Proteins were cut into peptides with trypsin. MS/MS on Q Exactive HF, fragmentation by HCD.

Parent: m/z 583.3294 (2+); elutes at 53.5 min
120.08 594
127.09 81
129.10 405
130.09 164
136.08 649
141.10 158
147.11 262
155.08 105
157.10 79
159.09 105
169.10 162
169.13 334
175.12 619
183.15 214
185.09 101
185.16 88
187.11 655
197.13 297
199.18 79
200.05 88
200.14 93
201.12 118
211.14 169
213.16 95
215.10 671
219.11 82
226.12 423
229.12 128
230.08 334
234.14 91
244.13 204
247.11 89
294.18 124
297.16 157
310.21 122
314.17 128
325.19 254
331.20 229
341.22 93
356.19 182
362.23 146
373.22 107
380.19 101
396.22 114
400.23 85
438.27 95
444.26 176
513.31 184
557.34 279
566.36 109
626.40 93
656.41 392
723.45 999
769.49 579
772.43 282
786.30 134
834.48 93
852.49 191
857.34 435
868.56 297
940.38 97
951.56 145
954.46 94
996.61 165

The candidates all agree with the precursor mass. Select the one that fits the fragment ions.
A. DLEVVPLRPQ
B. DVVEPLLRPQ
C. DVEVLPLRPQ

B = DVVEPLLRPQ.

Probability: 99%
What each peak is: 187.11 = a2 | 215.10 = b2 | 226.12 = y2-18 | 244.13 = y2 | 314.17 = b3 | 362.23 = y6(2+) | 400.23 = y3 | 513.31 = y4 | 626.40 = y5 | 723.45 = y6 | 834.48 = y7-18 | 852.49 = y7 | 951.56 = y8